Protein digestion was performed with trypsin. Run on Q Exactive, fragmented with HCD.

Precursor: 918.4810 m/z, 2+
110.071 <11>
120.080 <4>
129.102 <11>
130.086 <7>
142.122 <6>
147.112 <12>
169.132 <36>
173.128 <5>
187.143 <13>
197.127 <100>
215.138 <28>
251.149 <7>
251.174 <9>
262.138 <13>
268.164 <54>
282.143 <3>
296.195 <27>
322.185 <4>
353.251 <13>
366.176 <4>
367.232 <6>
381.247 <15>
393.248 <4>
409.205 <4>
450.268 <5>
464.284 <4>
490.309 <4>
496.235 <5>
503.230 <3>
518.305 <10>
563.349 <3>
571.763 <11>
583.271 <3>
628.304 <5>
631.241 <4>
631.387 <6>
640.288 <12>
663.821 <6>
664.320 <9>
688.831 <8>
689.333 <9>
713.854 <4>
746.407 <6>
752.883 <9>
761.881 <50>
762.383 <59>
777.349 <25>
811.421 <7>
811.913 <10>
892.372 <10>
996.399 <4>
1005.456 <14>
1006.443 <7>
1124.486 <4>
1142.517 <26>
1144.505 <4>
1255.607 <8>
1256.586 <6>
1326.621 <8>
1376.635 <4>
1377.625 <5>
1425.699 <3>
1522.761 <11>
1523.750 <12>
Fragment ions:
147.112,y1
262.138,y2
409.205,y3
496.235,y4
583.271,y5
640.288,y6
777.349,y7
892.372,y8
1005.456,y9
503.230,y9(2+)
1142.517,y10
571.763,y10(2+)
1255.607,y11
628.304,y11(2+)
1326.621,y12
663.821,y12(2+)
1425.699,y13
1522.761,y14
761.881,y14(2+)
811.421,y15(2+)
215.138,b2
129.102,y1-18
130.086,y1-17
752.883,y14-18(2+)
197.127,b2-18
296.195,b3-18
393.248,b4-18
563.349,b6-18
187.143,a2
251.149,internal IH
268.164,internal PVA
322.185,internal AIH
366.176,internal HLD
367.232,internal VPVA
381.247,internal PVAI
518.305,internal PVAIH
631.387,internal PVAIHL
110.071,immonium H
120.080,immonium F
664.320,y12(2+) isotope
762.383,y14(2+) isotope
Potential peptides:
#1 ITVPVAIHLDHGSSFDK (prob. 0.99)
Mods: none; Elemental formula: C83H130N22O25; Share of listed intensity explained: 78%; Bond coverage: 15 of 16; Neutral mass: 1834.947 Da; Order not shown by the fragments: I1-T2